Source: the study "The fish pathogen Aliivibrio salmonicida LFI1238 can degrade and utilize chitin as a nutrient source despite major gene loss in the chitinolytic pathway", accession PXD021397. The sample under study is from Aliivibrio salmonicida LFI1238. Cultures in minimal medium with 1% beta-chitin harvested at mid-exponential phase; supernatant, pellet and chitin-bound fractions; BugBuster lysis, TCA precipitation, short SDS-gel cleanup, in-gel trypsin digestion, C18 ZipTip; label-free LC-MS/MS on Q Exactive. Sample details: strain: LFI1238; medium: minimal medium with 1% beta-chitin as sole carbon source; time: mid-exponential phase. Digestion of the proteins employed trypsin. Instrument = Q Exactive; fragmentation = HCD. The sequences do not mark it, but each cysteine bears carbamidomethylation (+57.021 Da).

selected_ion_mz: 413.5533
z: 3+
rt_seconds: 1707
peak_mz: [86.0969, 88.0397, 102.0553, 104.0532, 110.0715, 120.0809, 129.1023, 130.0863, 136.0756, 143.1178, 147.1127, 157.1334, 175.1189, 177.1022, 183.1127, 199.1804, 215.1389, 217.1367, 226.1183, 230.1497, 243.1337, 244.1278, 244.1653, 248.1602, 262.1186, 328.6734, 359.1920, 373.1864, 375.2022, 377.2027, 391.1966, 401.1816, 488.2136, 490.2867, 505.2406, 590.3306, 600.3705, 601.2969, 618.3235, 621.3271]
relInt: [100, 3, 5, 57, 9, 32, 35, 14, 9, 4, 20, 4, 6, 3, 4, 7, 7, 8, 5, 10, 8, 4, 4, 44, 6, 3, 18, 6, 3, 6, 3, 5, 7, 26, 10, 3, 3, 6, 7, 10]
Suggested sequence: DKFNLMLETK
Assignment confidence: firm, 99%
Modifications: none
Elemental formula: C55H91N13O17S
Error: +0.3 ppm
Intensity explained: 87%
Protein: Dihydrolipoyl dehydrogenase (lpdA, B6ELF5)
Observed mass: 1237.638 Da
Order not shown by the fragments: D1-K2
Ions assigned: 86.0969 -> imm L/I | 88.0397 -> a1 | 102.0553 -> imm E | 104.0532 -> imm M | 120.0809 -> imm F | 129.1023 -> y1-H2O | 130.0863 -> y1-NH3 | 147.1127 -> y1 | 215.1389 -> int. LE-CO | 226.1183 -> b2-H2O | 230.1497 -> y2-H2O | 243.1337 -> int. LE | 244.1278 -> b2 | 248.1602 -> y2 | 262.1186 -> int. FN | 359.1920 -> y3-H2O | 373.1864 -> b3-H2O | 375.2022 -> int. FNL | 377.2027 -> y3 | 391.1966 -> b3 | 488.2136 -> b4-NH3 | 490.2867 -> y4 | 505.2406 -> b4 | 590.3306 -> a5 | 601.2969 -> b5-NH3 | 618.3235 -> b5 | 621.3271 -> y5